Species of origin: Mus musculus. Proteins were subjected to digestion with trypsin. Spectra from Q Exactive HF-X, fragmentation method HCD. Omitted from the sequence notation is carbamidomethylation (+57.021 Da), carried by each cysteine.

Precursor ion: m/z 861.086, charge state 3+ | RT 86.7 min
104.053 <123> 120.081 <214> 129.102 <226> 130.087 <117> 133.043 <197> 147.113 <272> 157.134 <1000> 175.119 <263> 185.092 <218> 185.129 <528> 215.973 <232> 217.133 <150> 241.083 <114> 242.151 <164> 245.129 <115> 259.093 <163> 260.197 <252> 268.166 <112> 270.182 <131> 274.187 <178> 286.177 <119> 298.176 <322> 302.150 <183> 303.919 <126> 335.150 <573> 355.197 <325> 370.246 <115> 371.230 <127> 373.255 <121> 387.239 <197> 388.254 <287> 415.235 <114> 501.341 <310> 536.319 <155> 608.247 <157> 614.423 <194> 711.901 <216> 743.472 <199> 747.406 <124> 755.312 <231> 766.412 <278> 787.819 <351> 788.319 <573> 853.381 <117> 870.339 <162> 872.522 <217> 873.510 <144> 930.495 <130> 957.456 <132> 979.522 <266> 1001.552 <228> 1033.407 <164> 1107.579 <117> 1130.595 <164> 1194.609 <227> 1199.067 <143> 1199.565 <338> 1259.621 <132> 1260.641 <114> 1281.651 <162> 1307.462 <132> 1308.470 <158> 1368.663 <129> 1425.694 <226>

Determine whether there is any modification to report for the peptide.
None.

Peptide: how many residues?
The peptide is 22 residues long.

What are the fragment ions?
{"M immonium": 104.053, "y1-H2O+": 129.102, "y1-NH3+": 130.087, "C(cam) immonium": 133.043, "y1+": 147.113, "a2+": 157.134, "b2+": 185.129, "y2+": 260.197, "b3-H2O+": 268.166, "b3+": 286.177, "b4-H2O+": 355.197, "y3-H2O+": 370.246, "y3-NH3+": 371.230, "y3+": 388.254, "y4+": 501.341, "y5+": 614.423, "y6+": 743.472, "y7+": 872.522, "b9+": 930.495, "y8+": 1001.552, "y9+": 1130.595, "y20++": 1199.067, "y20++ isotope": 1199.565}

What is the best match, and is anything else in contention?
#1 AITSNTKVDMTCEEEEELLQLK, 99%
Looks chimeric with: FPGLCDYNFASDCR (2+), giving y1+ 175.119, b2+ 245.129, b3+ 302.150, y2+ 335.150, b4+ 415.235, y5+ 608.247, y6+ 755.312